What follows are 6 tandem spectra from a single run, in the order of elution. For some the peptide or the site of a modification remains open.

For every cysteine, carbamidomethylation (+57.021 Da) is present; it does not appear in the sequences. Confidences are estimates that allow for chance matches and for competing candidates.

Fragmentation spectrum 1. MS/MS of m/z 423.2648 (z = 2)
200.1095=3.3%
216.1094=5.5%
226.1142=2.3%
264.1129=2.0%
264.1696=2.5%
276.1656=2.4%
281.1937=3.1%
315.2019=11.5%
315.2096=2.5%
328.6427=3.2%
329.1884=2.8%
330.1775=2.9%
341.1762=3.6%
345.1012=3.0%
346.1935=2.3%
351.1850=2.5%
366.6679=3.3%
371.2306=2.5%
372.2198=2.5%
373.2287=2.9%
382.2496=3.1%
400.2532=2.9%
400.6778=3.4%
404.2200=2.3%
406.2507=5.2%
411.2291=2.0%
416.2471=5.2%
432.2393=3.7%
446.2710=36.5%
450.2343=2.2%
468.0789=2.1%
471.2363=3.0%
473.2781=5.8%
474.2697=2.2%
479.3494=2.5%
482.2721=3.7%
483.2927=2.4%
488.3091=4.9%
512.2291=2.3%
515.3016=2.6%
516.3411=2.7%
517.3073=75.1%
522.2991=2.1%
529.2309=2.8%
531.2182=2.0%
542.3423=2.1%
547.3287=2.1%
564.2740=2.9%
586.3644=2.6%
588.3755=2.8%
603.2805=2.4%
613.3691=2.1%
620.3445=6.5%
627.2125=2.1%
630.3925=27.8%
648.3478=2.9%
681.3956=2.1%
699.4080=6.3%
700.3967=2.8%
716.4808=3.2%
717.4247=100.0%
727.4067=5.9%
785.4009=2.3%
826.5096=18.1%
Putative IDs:
- KSIAGTLR | 0.98
Bonds covered: 4 of 7 | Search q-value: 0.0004 | From protein: Bifunctional purine biosynthesis protein PurH (purH, Q9ABY4) | Residues: 214-221
Interpreted peaks:
ion	m/z
y4	446.27
y5 +A	517.31
y6 +I	630.39
y7 +S	717.42
b4	400.25
y3-NH3	372.22
y6-NH3	613.37
y7-H2O	699.41
y7-NH3	700.40

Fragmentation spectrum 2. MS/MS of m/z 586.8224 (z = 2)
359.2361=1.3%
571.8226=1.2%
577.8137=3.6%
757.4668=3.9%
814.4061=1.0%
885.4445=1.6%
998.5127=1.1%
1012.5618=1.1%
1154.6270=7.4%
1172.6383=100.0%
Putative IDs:
- GSGVDRLEALR | 0.90
Bonds covered: 4 of 10 | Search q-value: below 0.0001 | From protein: Acetolactate synthase small subunit (CCNA_02186, A0A0H3CBE5) | Residues: 117-127
Interpreted peaks:
ion	m/z
y3 +ALR	359.24
y6 +RLE	757.47
b8	814.41
b9 +A	885.44
b10 +L	998.51
prec-H2O++	577.81
prec	1172.64

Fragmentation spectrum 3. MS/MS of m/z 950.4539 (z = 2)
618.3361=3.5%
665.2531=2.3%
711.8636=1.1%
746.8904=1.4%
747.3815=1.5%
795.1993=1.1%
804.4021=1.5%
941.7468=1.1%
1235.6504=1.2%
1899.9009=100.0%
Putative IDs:
- YEDAADPVCHAQGVVIR | 0.60
Interpreted peaks:
ion	m/z
y11	1235.65
y11++	618.34
y14++ +AAD	746.89
y15++ +D	804.40
b6	665.25
prec	1899.90

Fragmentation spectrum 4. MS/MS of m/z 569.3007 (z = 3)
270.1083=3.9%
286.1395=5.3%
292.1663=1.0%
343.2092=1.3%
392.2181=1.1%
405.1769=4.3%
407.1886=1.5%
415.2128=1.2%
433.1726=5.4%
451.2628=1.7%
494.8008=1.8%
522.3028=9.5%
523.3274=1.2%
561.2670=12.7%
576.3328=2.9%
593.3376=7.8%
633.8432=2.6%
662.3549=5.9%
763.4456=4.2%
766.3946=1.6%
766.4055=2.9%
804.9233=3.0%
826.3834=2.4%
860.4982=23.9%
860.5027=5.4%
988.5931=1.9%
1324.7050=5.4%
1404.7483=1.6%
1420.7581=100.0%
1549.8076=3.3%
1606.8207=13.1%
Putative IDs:
- VGEPGDYKPGIAALYR | 0.99
Bonds covered: 13 of 15 | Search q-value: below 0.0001 | From protein: 1-acyl-sn-glycerol-3-phosphate acyltransferase (CCNA_02302, A0A0H3CA30) | Residues: 156-171
Interpreted peaks:
ion	m/z
y3 +LYR	451.26
y4 +A	522.30
y5 +A	593.34
y7 +GI	763.45
y8 +P	860.50
y9 +K	988.59
y9++	494.80
y10++ +Y	576.33
y11++ +D	633.84
y12++ +G	662.35
y13 +P	1420.76
y14 +E	1549.81
y15 +G	1606.82
b3 +VGE	286.14
b15++	766.39
int. PGD	270.11
int. YK	292.17
int. PGDY	433.17
int. PGIAAL	523.33
int. PGDYK	561.27

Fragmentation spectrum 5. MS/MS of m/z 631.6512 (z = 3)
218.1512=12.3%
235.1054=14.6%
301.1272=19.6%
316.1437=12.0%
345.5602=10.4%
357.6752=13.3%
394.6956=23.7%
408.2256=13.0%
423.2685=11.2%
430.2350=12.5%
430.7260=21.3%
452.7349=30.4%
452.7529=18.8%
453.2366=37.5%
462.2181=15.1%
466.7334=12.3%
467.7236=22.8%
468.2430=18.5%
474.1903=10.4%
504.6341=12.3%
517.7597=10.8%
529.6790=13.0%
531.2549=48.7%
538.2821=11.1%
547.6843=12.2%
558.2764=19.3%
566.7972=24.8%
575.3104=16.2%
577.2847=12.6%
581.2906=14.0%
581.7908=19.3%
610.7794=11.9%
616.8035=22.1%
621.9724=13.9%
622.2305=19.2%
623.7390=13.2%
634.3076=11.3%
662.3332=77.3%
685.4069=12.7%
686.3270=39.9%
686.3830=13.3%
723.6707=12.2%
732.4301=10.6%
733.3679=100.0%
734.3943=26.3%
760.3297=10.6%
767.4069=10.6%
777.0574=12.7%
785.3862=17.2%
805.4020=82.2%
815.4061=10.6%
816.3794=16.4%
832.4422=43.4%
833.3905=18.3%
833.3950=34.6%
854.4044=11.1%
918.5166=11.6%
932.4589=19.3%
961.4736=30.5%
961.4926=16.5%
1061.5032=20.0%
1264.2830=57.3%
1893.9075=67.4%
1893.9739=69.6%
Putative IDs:
- HYKGEAFVEVASLDEAK | 0.99
Bonds covered: 10 of 16 | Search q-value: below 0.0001 | From protein: N-acetyl-gamma-glutamyl-phosphate reductase (argC, B8H555) | Residues: 239-255
Interpreted peaks:
ion	m/z
y2 +AK	218.15
y4 +DE	462.22
y5 +L	575.31
y6 +S	662.33
y7 +A	733.37
y8 +V	832.44
y9 +E	961.49
b2 +HY	301.13
b6	686.33
b7 +F	833.40
b8 +V	932.46
b8++	466.73
b9 +E	1061.50
b9++	531.25
y5-NH3	558.28
y8-NH3	815.41
b4-H2O	468.24
b7-NH3	816.38
a7	805.40

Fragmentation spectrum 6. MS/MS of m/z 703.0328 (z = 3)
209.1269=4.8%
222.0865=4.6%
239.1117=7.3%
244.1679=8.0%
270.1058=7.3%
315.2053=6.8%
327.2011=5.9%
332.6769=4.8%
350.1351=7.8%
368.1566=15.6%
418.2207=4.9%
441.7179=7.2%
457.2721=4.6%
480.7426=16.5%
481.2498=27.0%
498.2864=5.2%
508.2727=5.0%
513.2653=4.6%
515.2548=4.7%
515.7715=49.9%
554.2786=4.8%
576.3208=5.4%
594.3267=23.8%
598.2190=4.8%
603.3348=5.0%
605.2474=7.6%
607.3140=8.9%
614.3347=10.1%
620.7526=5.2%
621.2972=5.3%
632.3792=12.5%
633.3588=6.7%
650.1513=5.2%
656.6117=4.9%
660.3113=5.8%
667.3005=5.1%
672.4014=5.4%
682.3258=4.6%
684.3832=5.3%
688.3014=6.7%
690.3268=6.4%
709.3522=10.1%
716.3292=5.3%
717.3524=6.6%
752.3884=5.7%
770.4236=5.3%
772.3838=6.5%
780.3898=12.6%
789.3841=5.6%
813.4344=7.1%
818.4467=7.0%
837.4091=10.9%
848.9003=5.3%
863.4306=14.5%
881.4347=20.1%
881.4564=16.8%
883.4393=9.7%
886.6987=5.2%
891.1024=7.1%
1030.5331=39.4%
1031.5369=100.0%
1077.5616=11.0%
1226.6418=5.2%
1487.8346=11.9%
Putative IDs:
- THEIIDATPVPDWAFVAPK | 0.99
Bonds covered: 12 of 18 | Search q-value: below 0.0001 | From protein: Aminopeptidase N (CCNA_03680, A0A0H3CCT8) | Residues: 390-408
Interpreted peaks:
ion	m/z
y2 +PK	244.17
y3 +A	315.21
y6 +AFV	632.38
y7 +W	818.45
y9 +PD	1030.53
y9++	515.77
y11 +PV	1226.64
b2 +TH	239.11
b3 +E	368.16
b4 +I	481.25
b5 +I	594.33
b6 +D	709.35
b7 +A	780.39
b8 +T	881.43
b10 +PV	1077.56
b5-H2O	576.32
b8-H2O	863.43
b9-H2O++	480.74

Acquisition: Organism: Caulobacter vibrioides NA1000. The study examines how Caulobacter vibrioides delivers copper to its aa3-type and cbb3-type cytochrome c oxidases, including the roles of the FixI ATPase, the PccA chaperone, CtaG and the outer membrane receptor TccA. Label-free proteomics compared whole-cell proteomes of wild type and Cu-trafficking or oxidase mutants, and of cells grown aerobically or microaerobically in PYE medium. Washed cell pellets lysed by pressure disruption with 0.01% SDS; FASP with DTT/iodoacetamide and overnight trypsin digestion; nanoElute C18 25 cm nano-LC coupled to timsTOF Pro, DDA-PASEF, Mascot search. The sample: strain: NA1000; material: whole cells. Digest: trypsin. Spectra from timsTOF Pro.